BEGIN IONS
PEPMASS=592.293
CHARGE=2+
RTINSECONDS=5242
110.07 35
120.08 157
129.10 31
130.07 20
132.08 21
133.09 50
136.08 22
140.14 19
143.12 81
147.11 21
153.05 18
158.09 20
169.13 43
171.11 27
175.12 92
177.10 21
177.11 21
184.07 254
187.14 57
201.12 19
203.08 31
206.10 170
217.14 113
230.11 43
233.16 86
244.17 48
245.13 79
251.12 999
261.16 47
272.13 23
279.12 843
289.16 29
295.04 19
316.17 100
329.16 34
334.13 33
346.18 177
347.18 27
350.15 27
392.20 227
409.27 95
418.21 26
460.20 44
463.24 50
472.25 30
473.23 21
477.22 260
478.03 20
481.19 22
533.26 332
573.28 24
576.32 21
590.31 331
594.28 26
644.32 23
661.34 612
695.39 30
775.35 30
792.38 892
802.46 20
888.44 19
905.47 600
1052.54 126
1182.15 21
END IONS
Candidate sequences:
- MFIMALMGNR: confident
PTMs: none | Monoisotopic mass: 1182.5712 Da | Share of listed intensity explained: 78% | Bond coverage: 9 of 9 | Species: Phaffia rhodozyma | Measured neutral mass: 1182.571 Da | Order not fixed by the main ion series: none
Annotated peaks: 251.12 a2 | 792.38 y7 | 279.12 b2 | 661.34 y6 | 905.47 y8 | 590.31 y5 | 477.22 y4 | 392.20 b3 | 346.18 y3 | 120.08 imm. F | 1052.54 y9 | 217.14 internal IM-28 | 316.17 internal IMA | 175.12 y1 | 233.16 internal FI-28 | 245.13 internal IM | 463.24 internal FIMA | 261.16 internal FI | 460.20 y4-17 | 329.16 y3-17 | 203.08 internal MA | 775.35 y7-17 | 289.16 y2 | 594.28 b5 | 573.28 y5-17 | 272.13 y2-17 | 644.32 y6-17 | 158.09 y1-17 | 888.44 y8-17

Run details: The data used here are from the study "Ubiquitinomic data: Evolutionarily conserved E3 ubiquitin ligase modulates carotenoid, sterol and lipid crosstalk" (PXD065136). The material is from Phaffia rhodozyma. Digestion enzyme: trypsin. Note that the data were acquired on Q Exactive HF-X with HCD fragmentation.